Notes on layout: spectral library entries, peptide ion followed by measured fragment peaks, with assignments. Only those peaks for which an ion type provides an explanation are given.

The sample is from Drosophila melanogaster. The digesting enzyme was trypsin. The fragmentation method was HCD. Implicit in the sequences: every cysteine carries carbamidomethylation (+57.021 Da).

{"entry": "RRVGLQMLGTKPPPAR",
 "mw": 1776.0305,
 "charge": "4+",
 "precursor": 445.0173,
 "masses": [104.054, 175.120, 195.114, 220.636, 230.151, 269.162, 343.210, 421.247, 440.263, 477.789, 506.299, 537.317, 547.818, 556.825, 620.871, 693.418, 824.458],
 "heights": [61, 185, 60, 202, 69, 474, 339, 59, 985, 62, 213, 1000, 168, 129, 478, 63, 75],
 "ann": ["imm. M", "y1", "internal-PP", "y4^2+", "internal-TK", "y5^2+", "y3", "b7^2+", "y4", "b8^2+", "b9^2+", "y5", "b10-H2O^2+", "b10^2+", "b11^2+", "b6-NH3", "b7-NH3"]}
Chance of being right: 99%

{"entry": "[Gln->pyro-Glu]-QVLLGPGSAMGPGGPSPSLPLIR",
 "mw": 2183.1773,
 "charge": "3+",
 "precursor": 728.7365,
 "masses": [101.072, 104.054, 127.087, 155.082, 157.098, 173.130, 175.120, 185.093, 201.124, 212.104, 242.115, 296.197, 324.192, 341.220, 437.278, 494.300, 498.343, 501.216, 698.460, 795.513, 979.601, 1036.622, 1093.645, 1190.694, 1247.712],
 "heights": [168, 136, 186, 252, 161, 168, 678, 234, 214, 177, 159, 173, 512, 152, 310, 238, 593, 134, 194, 1000, 634, 187, 154, 289, 519],
 "ann": ["imm. Q", "imm. M", "internal-GP-CO", "internal-GP", "internal-PS-CO", "internal-SL-CO", "y1", "internal-PS", "internal-SL", "internal-GPG", "internal-PGS", "a3", "b3", "y6-NH3^2+", "b4", "b5", "y4", "internal-PGSAMG", "y6", "y7", "y9", "y10", "y11", "y12", "y13"]}
Chance of being right: 99%

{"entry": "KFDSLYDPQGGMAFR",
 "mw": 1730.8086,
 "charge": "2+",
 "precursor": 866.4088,
 "masses": [101.072, 120.081, 175.120, 226.119, 276.171, 350.136, 391.199, 563.322, 591.316, 638.312, 754.380, 863.423, 869.408, 978.452, 1141.513, 1254.604, 1341.630, 1456.651, 1603.727],
 "heights": [35, 108, 130, 50, 37, 33, 84, 51, 43, 34, 54, 1000, 216, 165, 202, 55, 90, 91, 53],
 "ann": ["imm. Q", "imm. F", "y1", "internal-PQ", "b2", "internal-FDS", "b3", "a5", "b5", "y6", "b6", "y8", "b7", "y9", "y10", "y11", "y12", "y13", "y14"]}
Chance of being right: 90%

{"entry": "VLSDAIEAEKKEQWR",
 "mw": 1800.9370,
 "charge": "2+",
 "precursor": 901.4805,
 "masses": [175.120, 185.166, 213.161, 274.104, 361.198, 387.188, 458.262, 468.245, 486.257, 489.259, 618.302, 694.372, 746.397, 795.403, 874.495, 892.478, 1003.536, 1074.574, 1185.617, 1203.617, 1316.702, 1387.731, 1589.802],
 "heights": [220, 451, 334, 181, 101, 280, 147, 108, 315, 221, 281, 182, 342, 332, 457, 117, 402, 642, 101, 1000, 334, 117, 219],
 "ann": ["y1", "a2", "b2", "internal-SDA", "y2", "internal-LSDA", "a5", "b5-H2O", "b5", "y3", "y4", "y11^2+", "y5", "y13^2+", "y6", "p-H2O^2+", "y7", "y8", "y9-H2O", "y9", "y10", "y11", "y13"]}
Chance of being right: 99%

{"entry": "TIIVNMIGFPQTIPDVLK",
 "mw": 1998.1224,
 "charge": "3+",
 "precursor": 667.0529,
 "masses": [101.072, 104.054, 120.082, 129.103, 130.087, 147.113, 187.145, 198.125, 213.088, 215.140, 226.120, 260.197, 309.157, 312.156, 327.167, 327.204, 328.224, 345.161, 359.267, 425.241, 505.798, 571.349, 684.429, 785.475, 896.513, 913.538, 1010.591, 1214.685],
 "heights": [126, 113, 1000, 148, 80, 160, 702, 89, 78, 592, 275, 85, 128, 149, 90, 168, 166, 76, 84, 108, 127, 724, 97, 326, 112, 80, 392, 124],
 "ann": ["imm. Q", "imm. M", "imm. F", "y1-H2O", "y1-NH3", "y1", "a2", "internal-PQ-CO", "internal-PD", "b2", "internal-PQ", "y2", "internal-PQT-H2O", "internal-PDV", "internal-PQT", "internal-IVN", "b3", "internal-VNM", "y3", "internal-IPDV", "y9^2+", "y5", "y6", "y7", "y8-NH3", "y8", "y9", "y11"]}
Chance of being right: 99%